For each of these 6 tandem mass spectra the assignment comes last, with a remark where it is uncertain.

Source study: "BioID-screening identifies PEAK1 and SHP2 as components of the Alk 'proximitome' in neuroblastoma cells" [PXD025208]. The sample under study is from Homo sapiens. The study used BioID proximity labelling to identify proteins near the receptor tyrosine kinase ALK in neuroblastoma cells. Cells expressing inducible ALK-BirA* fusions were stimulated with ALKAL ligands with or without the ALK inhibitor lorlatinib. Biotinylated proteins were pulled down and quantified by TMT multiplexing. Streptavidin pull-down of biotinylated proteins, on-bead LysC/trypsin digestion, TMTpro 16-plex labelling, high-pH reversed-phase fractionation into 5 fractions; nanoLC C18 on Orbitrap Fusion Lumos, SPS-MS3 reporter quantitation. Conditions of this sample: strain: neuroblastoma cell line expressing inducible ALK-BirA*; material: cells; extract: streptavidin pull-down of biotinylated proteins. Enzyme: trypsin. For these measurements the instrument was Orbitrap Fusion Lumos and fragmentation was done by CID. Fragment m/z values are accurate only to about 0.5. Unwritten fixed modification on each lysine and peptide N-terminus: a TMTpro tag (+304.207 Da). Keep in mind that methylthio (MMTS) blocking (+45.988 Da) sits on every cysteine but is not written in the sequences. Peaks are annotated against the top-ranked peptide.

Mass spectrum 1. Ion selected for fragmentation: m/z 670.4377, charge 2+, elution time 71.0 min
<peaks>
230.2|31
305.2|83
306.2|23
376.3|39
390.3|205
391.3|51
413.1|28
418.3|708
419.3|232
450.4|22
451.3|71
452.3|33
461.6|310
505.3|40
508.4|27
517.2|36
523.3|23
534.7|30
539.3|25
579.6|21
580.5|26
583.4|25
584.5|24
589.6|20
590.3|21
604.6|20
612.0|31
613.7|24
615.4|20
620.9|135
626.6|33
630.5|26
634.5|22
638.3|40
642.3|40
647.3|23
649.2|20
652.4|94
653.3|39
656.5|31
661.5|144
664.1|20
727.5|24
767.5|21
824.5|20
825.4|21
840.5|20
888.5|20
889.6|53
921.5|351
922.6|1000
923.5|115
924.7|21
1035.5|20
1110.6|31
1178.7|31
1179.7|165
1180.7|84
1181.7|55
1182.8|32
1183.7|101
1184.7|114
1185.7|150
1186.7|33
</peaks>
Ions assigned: nothing assigned
Shortlist: no peptide assigned

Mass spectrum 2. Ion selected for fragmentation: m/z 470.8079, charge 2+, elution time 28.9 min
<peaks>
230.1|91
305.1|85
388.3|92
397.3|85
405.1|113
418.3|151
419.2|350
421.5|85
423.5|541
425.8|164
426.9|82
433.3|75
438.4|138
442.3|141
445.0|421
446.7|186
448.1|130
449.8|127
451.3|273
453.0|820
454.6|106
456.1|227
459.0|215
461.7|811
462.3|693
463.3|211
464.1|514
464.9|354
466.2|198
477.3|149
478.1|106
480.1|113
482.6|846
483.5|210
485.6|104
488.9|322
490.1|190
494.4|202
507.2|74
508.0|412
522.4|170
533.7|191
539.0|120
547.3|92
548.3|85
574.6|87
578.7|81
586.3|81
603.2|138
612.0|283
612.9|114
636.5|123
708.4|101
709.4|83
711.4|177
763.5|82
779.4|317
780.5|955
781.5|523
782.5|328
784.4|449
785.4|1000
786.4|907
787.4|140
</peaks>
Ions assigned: nothing assigned
Shortlist: unknown

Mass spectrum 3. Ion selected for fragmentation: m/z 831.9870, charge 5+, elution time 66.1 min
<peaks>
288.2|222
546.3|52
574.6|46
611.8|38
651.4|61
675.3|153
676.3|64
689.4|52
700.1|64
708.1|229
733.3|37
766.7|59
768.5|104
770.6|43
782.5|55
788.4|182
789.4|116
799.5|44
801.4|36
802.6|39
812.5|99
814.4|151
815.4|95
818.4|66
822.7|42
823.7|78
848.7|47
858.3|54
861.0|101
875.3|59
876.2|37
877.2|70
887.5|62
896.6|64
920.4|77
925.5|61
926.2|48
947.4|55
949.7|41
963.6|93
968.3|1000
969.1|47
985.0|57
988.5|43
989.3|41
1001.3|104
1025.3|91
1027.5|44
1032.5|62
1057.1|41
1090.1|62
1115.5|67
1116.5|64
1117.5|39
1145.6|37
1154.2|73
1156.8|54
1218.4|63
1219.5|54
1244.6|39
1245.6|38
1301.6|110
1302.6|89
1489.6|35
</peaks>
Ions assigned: y2 +LR = 288.2, y5 +VCD = 651.4, y10(2+) = 768.5, y13(2+) +GGA = 861.0, y14(2+) +E = 925.5, b4 = 689.4, b5 +E = 818.4, b6 +E = 947.4, b15(2+) = 1025.3, b17(2+) +EE = 1154.2, b9-H2O = 1301.6, b9-H2O M+1 = 1302.6
Shortlist:
- IAAEEEEENDGHYQEEEEGGAHSLKDVCDLR | strong, 90%

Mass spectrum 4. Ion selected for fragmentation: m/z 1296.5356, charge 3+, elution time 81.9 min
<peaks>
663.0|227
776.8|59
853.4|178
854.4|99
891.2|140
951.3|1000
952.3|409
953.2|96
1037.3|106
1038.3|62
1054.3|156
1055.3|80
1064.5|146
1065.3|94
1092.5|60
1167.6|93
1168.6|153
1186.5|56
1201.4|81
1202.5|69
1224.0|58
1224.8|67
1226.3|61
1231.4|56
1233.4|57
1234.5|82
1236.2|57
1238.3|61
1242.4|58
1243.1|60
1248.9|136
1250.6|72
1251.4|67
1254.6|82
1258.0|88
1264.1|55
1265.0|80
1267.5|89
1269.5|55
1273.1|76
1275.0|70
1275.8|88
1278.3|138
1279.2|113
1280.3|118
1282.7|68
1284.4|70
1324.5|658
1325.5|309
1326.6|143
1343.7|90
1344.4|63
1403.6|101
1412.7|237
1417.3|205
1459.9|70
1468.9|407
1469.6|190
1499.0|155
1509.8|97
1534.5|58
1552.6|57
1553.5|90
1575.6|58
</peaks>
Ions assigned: nothing assigned
Shortlist: unassigned

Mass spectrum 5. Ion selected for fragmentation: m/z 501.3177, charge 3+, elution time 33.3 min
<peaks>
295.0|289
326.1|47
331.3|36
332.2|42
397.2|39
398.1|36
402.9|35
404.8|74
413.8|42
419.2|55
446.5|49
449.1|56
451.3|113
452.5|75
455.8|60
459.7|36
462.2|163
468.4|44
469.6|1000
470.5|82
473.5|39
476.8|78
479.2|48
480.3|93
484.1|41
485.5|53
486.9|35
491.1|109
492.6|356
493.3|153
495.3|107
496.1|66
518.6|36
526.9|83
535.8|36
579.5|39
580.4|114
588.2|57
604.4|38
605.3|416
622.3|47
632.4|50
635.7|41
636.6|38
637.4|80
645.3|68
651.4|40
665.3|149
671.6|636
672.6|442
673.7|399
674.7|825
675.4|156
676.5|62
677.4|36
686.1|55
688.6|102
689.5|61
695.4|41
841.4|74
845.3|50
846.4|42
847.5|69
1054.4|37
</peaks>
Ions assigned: nothing assigned
Shortlist: unidentified

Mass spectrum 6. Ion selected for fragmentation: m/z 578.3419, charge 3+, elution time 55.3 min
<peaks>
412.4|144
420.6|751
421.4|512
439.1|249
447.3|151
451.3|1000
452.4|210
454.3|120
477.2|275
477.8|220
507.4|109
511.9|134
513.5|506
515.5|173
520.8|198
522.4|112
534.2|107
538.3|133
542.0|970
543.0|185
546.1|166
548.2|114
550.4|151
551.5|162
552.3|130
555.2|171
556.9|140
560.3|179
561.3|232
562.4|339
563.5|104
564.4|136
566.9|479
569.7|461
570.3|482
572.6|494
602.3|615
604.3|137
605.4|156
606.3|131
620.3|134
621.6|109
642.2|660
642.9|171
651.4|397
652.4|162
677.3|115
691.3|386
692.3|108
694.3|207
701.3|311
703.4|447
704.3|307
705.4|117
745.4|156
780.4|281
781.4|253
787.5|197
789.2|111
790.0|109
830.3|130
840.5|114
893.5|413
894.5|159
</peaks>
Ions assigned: y1 +K = 451.3, y3 +AE = 651.4, y4 +E = 780.4, y5 +L = 893.5, y5(2+) = 447.3, b3 +DLA = 604.3, b4 +V = 703.4, b5 +H = 840.5, b5(2+) = 420.6, b7(2+) +LE = 542.0, b9(2+) +AE = 642.2, p-H2O(3+) = 572.6, y1 M+1 = 452.4, y3 M+1 = 652.4, y5 M+1 = 894.5
Shortlist:
- DLAVHLEAEK | moderate, 80%
- none of these | very weak, 20%